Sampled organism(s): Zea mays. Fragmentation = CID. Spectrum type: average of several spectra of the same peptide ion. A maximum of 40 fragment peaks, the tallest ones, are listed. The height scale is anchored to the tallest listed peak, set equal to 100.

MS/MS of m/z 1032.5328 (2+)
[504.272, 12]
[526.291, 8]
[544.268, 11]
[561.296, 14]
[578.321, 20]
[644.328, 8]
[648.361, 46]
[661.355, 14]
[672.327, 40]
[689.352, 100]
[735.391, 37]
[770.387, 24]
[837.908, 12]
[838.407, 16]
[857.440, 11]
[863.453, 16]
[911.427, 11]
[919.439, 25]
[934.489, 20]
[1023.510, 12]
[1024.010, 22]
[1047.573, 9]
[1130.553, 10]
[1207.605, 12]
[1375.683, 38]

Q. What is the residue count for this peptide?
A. Length: 18 residues.

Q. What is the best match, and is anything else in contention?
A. LLYNGQPAC[Carbamidomethyl]LAQSPQLYK
Probability: 99%
Runners-up: n/a

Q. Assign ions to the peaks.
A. 648.361 = y5, 735.391 = y6, 863.453 = y7, 934.489 = y8, 1047.573 = y9, 1207.605 = y10, 1375.683 = y12, 837.908 = y15++, 919.439 = y16++, 504.272 = b4, 561.296 = b5, 689.352 = b6, 857.440 = b8, 1130.553 = b10, 544.268 = b5-NH3, 672.327 = b6-NH3, 661.355 = a6, 1023.510 = precursor-H2O++, 1024.010 = precursor-NH3++, 838.407 = y15++ iso1

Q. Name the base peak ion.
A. The m/z 689.352 peak is b6, meaning the first 6 residues (LLYNGQ), charge 1+.

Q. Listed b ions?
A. b4, b5, b6, b8 and b10.